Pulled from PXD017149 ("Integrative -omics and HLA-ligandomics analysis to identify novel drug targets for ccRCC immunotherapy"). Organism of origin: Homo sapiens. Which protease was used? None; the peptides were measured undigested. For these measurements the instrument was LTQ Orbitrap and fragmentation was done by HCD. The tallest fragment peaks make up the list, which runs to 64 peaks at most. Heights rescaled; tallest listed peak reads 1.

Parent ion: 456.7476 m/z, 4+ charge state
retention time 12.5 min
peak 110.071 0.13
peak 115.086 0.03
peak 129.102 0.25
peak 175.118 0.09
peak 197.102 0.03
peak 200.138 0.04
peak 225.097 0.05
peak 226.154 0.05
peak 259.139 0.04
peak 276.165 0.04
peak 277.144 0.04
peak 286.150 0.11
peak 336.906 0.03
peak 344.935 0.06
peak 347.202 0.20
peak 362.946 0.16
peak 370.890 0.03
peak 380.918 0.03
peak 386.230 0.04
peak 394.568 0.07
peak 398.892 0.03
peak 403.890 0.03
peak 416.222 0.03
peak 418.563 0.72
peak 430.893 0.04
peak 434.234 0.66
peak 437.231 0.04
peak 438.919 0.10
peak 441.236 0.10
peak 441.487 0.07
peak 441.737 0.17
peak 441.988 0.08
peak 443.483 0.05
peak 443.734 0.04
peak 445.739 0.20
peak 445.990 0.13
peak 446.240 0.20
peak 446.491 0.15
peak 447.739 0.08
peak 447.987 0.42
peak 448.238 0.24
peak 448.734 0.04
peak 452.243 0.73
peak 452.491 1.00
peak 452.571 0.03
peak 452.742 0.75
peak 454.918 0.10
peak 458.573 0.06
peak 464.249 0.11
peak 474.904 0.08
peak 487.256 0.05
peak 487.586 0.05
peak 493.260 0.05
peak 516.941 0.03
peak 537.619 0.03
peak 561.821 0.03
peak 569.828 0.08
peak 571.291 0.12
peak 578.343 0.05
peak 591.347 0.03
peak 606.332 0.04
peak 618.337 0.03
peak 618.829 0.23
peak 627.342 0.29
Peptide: GRRTLRVQGNDHSATR (prob. 0.90)
Modified residues: none | Mass error: -0.5 ppm | Taxon: Homo sapiens | Precursor neutral mass: 1822.961 Da | Order taken from the database: G1-R2, R3-N10
Peaks accounted for:
m/z 452.491: prec-NH3++++
m/z 452.742: prec-NH3++++ isotope
m/z 452.243: prec-H2O++++
m/z 418.563: b11+++
m/z 434.234: y4
m/z 627.342: b11++
m/z 618.829: b11-NH3++
m/z 347.202: y3
m/z 110.071: imm H
m/z 571.291: y5
m/z 286.150: y5++
m/z 464.249: b12+++
m/z 175.118: y1
m/z 569.828: b10++
m/z 493.260: b13+++
m/z 225.097: internal HS
m/z 276.165: y2
m/z 277.144: y5-H2O++
m/z 259.139: y2-NH3
m/z 416.222: y4-H2O
m/z 618.337: b11-H2O++
m/z 537.619: y14+++
m/z 197.102: b2-NH3
m/z 516.941: b14+++